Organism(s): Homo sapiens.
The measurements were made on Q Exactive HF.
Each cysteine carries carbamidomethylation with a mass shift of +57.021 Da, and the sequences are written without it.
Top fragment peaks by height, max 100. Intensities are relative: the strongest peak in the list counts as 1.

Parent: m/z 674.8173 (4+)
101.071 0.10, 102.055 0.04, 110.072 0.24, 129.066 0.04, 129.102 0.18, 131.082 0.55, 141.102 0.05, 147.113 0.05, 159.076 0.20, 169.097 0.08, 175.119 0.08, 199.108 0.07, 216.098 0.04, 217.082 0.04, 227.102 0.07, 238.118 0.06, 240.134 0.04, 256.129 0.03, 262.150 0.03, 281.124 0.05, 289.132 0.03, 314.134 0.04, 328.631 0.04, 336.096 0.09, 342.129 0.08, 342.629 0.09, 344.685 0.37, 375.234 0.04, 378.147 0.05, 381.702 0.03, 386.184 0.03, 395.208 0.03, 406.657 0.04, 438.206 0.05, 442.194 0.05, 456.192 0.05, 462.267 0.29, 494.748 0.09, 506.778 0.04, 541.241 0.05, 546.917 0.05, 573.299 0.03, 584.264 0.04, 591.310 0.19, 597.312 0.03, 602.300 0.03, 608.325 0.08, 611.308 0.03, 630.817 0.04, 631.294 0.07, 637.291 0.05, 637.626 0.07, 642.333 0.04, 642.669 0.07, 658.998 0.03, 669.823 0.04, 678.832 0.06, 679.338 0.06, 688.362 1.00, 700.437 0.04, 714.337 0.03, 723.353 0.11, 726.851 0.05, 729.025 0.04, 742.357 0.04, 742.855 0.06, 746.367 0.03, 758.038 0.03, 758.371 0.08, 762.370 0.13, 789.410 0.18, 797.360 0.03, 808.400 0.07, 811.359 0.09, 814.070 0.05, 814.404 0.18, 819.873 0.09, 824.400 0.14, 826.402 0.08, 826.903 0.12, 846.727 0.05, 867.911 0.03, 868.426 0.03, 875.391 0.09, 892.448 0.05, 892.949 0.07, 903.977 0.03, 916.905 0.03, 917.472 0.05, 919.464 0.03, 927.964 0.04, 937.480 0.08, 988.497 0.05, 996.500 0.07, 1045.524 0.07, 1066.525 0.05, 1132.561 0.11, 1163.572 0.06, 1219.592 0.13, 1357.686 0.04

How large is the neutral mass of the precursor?
2695.240 Da, the result of (m/z minus 1.00728) times 4.

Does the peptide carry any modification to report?
Yes, it is modified: phosphorylation on S5.

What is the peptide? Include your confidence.
SAPAS(ph)PNHAGVLSAHSSGAQTPESLSR (prob. 0.98)

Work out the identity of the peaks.
y(6) 688.362
a(2) 131.082
y(6)^2 344.685
y(4) 462.267
imm. H 110.072
b(2) 159.076
y(5) 591.310
y(7) 789.410
y(16)^2 814.404
y(12) 1219.592
y(11) 1132.561
imm. Q 101.071
int. PAS(ph) 336.096
int. AP 169.097
y(1) 175.119
int. TP 199.108
y(18)^2 iso1 892.949
int. PE 227.102
y(20)^2 996.500
y(10) 1045.524
y(13)^2 iso1 679.338
y(13)^2 678.832
b(3)-18 238.118
y(8) 917.472
y(9) 988.497
y(25)^3 846.727
y(18)^2 892.448
int. AP-28 141.102
int. SGA 216.098
int. APA 240.134
int. ES 217.082
int. AG 129.066
y(13)-18^2 669.823
y(19)^2 927.964
y(3) 375.234
imm. E 102.055
int. PES 314.134
y(19)-17^2 919.464
y(2) 262.150
y(7)^2 395.208
y(5)-18 573.299
b(3) 256.129

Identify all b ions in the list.
b2 and b3.

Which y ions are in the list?
y1, y2, y3, y4, y5, y6, y7, y8, y9, y10, y11, y12, y13, y16, y18, y19, y20 and y25.

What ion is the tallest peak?
The peak at m/z 688.362 is the ion y(6), which here means the last 6 residues (PESLSR), charge 1+.

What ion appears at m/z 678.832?
The peak at m/z 678.832 belongs to y(13)^2, i.e. the last 13 residues (HSSGAQTPESLSR), charge 2+.